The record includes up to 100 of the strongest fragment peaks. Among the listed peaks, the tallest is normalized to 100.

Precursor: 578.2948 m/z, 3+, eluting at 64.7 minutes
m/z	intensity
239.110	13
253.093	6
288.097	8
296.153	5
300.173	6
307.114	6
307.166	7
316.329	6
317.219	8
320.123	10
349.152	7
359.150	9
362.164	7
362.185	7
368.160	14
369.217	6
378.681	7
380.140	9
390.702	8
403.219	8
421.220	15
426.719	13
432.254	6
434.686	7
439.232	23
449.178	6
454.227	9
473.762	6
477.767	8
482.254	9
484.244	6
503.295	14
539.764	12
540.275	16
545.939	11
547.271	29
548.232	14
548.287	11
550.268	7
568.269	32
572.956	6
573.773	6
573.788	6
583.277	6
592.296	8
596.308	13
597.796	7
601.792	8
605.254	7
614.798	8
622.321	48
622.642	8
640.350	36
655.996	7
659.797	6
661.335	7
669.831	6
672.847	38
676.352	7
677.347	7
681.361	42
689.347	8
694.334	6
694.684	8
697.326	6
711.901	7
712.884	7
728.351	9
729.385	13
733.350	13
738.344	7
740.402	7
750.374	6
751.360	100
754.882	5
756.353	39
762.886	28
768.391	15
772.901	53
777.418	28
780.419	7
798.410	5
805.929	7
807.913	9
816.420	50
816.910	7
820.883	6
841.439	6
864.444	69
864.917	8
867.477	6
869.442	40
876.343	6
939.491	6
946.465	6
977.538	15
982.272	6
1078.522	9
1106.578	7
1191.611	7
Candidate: TSSITHEILGFDDLGK
Confidence: near certain, 99%
PTMs: none
Theoretical neutral mass: 1731.8679 Da
Precursor mass error: -3.1 ppm
Bonds covered: 12 of 15
Measured neutral mass: 1731.863 Da
Order not shown by the fragments: L14-K16
Annotated peaks:
| m/z | ion |
|---|---|
| 317.219 | y3 |
| 547.271 | y5 |
| 694.334 | y6 |
| 751.360 | y7 |
| 864.444 | y8 |
| 977.538 | y9 |
| 1106.578 | y10 |
| 622.321 | y11²⁺ |
| 672.847 | y12²⁺ |
| 729.385 | y13²⁺ |
| 772.901 | y14²⁺ |
| 816.420 | y15²⁺ |
| 756.353 | b7 |
| 378.681 | b7²⁺ |
| 869.442 | b8 |
| 733.350 | y7-H2O |
| 807.913 | y15-NH3²⁺ |
| 738.344 | b7-H2O |
| 841.439 | a8 |
| 320.123 | int(GFD) |
| 368.160 | int(THE) |
| 439.232 | int(SITH) |

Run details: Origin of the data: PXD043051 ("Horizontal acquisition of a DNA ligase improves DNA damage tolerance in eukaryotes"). The sample is from Adineta vaga. Conditions of this sample: material: whole animal soluble protein extract. The enzyme used for digestion was trypsin. Spectra from timsTOF Pro.